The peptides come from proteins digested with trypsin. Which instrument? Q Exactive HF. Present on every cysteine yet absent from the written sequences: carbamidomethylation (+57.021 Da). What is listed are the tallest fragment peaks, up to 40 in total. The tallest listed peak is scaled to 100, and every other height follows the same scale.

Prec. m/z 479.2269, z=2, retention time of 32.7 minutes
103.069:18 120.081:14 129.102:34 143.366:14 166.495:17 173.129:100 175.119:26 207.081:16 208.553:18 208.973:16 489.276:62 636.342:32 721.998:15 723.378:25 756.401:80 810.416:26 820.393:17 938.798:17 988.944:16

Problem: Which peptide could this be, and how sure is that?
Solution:
#1 M[+15.9949]SSFNLSR (0.99)

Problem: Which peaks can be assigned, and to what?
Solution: 489.276 y4+, 636.342 y5+, 810.416 y7+, 175.119 y1+, 723.378 y6+, 207.081 a2+, 120.081 F immonium

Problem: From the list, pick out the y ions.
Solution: y1, y4, y5, y6 and y7.